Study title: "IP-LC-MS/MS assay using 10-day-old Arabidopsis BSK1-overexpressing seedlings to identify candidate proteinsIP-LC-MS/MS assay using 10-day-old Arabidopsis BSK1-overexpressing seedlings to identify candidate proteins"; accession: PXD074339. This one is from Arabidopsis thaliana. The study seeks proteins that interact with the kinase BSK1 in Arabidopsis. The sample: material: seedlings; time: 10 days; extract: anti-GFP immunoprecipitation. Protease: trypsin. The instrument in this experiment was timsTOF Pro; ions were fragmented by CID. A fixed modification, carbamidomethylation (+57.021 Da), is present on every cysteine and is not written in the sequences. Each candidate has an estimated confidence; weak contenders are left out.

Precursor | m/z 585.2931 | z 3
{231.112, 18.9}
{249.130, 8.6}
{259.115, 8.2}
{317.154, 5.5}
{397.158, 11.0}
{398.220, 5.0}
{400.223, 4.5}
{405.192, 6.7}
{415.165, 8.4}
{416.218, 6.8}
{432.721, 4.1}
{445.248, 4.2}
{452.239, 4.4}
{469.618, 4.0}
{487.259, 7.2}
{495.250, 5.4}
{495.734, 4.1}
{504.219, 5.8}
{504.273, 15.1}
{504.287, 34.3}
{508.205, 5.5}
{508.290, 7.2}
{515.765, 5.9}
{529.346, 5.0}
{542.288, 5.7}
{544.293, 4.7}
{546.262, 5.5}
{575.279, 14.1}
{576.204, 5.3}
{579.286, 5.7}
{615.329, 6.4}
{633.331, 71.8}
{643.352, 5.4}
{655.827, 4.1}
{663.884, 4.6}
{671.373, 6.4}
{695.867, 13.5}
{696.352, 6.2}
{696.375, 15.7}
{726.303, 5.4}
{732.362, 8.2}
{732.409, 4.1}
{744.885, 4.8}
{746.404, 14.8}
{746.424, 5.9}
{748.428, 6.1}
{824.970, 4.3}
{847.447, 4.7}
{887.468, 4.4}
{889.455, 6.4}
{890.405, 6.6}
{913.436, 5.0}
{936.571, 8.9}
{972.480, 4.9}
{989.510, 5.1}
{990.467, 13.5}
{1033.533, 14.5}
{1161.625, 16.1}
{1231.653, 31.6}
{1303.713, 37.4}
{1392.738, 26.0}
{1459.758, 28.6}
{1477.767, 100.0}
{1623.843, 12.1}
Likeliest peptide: EFSSAAKGETLEDTIR
Estimated probability: 99%
Molecular formula: C74H120N20O29 | Calculated mass: 1752.8530 Da | Mass error: +2.5 ppm | Bonds covered: 9 of 15
Ion assignments:
- 249.130: a2
- 259.115: b2-H2O
- 416.218: int(KGET)
- 487.259: y4-NH3
- 495.734: b10-H2O^2
- 504.219: b5-H2O
- 504.273: y4
- 579.286: parent-H2O^3
- 633.331: y5
- 643.352: y12-H2O^2
- 695.867: y13^2
- 746.404: y6
- 847.447: y7
- 890.405: b9-NH3
- 990.467: b10-H2O
- 1033.533: y9
- 1161.625: y10
- 1303.713: y12
- 1459.758: y14-H2O
- 1477.767: y14